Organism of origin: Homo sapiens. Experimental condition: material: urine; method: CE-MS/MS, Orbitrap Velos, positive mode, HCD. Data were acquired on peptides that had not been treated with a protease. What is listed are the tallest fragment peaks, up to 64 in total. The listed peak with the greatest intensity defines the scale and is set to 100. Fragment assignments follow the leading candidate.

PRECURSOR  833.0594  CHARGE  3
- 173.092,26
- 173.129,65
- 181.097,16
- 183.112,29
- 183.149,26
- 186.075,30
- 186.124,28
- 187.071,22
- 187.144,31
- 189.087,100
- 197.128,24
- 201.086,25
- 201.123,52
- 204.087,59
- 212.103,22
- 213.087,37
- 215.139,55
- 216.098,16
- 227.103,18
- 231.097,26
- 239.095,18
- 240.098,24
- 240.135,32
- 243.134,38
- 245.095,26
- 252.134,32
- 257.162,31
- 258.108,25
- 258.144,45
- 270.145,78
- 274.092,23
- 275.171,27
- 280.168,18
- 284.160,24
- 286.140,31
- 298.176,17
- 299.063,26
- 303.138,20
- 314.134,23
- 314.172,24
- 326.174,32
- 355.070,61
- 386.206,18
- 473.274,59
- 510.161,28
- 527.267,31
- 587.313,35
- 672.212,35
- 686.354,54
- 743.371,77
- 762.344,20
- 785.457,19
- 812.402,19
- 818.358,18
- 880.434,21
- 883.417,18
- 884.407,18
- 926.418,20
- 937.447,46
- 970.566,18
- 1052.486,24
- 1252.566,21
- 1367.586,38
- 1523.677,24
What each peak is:
y2 +QK	275.171
y6	686.354
y7 +G	743.371
y8 +H	880.434
y9 +G	937.447
y10 +D	1052.486
y12 +AE	1252.566
y13 +D	1367.586
y15 +GV	1523.677
y15^2	762.344
y17^2 +IE	883.417
b2 +LS	201.123
y2-18	257.162
y2-17	258.144
y3-17	386.206
y5-18^2	286.140
y16-17^2	818.358
b2-18	183.112
b3-18	270.145
a2	173.129
internal GPG	212.103
Peptide matches:
- LSSLTETIEGVDAEDGHGPGEQQK | high, 90%
Mods: none
Theoretical neutral mass: 2496.1616 Da
Error: -2.1 ppm
Explained intensity: 37%
Cleavages seen: 11 of 23
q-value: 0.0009
Protein match: Complement factor B (CFB, P00751)
Location: 235-258
Measured neutral mass: 2496.156 Da